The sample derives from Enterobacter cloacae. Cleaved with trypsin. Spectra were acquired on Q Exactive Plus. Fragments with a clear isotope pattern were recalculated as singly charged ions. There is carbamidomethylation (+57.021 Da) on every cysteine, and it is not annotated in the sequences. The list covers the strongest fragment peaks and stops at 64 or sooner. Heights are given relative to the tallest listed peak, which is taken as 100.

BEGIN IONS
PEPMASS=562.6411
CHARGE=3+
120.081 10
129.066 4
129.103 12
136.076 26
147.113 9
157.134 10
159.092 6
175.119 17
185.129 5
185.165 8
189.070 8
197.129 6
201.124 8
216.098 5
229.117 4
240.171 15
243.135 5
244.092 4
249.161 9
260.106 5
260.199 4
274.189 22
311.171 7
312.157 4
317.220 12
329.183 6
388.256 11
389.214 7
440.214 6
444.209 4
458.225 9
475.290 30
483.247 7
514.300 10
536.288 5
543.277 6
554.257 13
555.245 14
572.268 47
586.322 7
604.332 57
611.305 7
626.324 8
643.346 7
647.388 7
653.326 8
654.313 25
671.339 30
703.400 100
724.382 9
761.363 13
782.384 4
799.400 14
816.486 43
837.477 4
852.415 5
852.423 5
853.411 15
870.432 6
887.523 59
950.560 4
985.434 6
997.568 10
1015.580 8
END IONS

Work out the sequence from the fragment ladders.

Converting the precursor at m/z 562.6411 (3+) to neutral mass gives 1684.901 Da.

y ladder (C-terminus first), start = water + proton (19.018):
y1 147.113: +128.095 = K
y2 260.199: +113.086 = L/I
y3 317.220: +57.021 = G
y4 388.256: +71.036 = A
y5 475.290: +87.034 = S
y6 604.332: +129.042 = E
y7 703.400: +99.068 = V
y8 816.486: +113.086 = L/I
y9 887.523: +71.037 = A
y10 1015.580: +128.057 = Q
Difference between MH+ and the last y ion: 670.33 = a stretch that the mass alone does not identify

b series | from N-terminus | start H+ (1.007):
b2 216.098: +215.091 = perhaps N + T, or Q + S (order unknown)
b3 329.183: +113.085 = L/I
b4 458.225: +129.042 = E
b5 572.268: +114.043 = N
b6 671.339: +99.071 = V
b7 799.400: +128.061 = Q
b8 870.432: +71.032 = A

Partial sequence: <215.091>LENVQALVESAGLK. L stands for leucine or isoleucine, which have the same mass.

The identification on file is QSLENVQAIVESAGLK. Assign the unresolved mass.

- QS: calculated 215.091, observed 215.091
Its calculated mass is 1684.900 Da, and the precursor gives 1684.901.

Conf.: 99%
Assigned peaks: 129.066 [int(AG)] | 129.103 [y1-H2O] | 147.113 [y1] | 157.134 [int(AI-CO)] | 185.129 [int(AI)] | 201.124 [int(SL)] | 216.098 [b2] | 229.117 [int(VE)] | 243.135 [int(LE)] | 244.092 [int(EN)] | 260.199 [y2] | 311.171 [b3-H2O] | 312.157 [b3-NH3] | 317.220 [y3] | 329.183 [b3] | 388.256 [y4] | 440.214 [b4-H2O] | 444.209 [int(SLEN)] | 458.225 [b4] | 475.290 [y5] | 554.257 [b5-H2O] | 555.245 [b5-NH3] | 572.268 [b5] | 586.322 [y6-H2O] | 604.332 [y6] | 643.346 [a6] | 653.326 [b6-H2O] | 654.313 [b6-NH3] | 671.339 [b6] | 703.400 [y7] | 799.400 [b7] | 816.486 [y8] | 852.423 [b8-H2O] | 853.411 [b8-NH3] | 870.432 [b8] | 887.523 [y9] | 997.568 [y10-H2O] | 1015.580 [y10]